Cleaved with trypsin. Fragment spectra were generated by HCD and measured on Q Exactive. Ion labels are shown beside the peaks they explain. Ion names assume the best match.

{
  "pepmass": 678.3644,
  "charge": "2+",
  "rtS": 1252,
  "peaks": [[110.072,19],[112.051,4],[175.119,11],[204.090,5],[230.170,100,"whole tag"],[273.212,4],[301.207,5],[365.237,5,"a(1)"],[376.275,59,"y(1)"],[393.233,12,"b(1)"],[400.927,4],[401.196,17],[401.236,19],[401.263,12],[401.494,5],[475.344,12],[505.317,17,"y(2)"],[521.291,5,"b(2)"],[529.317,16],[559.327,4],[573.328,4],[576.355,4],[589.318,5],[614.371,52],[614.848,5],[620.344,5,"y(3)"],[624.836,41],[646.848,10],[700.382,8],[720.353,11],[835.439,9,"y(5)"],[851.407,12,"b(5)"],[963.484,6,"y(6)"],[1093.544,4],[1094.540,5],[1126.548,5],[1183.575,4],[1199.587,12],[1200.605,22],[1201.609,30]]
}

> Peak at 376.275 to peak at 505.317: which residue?
That is a gap of 129.042, so it matches glutamate (E) (residue mass 129.043).

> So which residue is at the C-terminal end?
Lysine (K).

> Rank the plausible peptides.
1. [TMT6plex]-YQSQDEK[TMT6plex]: 98%

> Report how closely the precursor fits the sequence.
The calculated m/z equals 678.3640; accordingly, the error equals +0.6 ppm.

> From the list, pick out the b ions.
b1, b2 and b5.

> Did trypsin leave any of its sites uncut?
Missed sites: 0.